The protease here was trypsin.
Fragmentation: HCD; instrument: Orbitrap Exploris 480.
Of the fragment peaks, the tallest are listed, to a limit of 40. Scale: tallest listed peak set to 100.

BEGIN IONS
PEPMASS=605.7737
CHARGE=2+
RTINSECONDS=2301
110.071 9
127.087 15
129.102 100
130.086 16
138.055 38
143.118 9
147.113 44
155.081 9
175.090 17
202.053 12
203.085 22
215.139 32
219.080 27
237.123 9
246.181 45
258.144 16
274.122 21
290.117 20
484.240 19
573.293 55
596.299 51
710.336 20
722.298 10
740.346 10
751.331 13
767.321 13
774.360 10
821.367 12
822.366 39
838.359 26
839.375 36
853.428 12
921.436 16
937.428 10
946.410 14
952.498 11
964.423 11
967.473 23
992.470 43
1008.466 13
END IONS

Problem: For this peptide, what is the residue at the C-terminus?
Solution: K, lysine.

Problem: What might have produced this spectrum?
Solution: AM[Oxidation]AVASEQEMK
How sure: near certain, 98%

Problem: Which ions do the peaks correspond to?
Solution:
129.102 → y1-H2O
147.113 → y1
992.470 → y9
822.366 → y7
219.080 → b2
290.117 → b3
921.436 → y8
130.086 → y1-NH3
258.144 → internal VAS
751.331 → y6
155.081 → b2-CH4SO

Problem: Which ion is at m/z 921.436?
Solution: At m/z 921.436: y8, corresponding to the last 8 residues (VASEQEMK), charge 1+.

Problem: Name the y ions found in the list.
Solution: y1, y6, y7, y8 and y9.

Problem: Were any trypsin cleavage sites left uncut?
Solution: None present.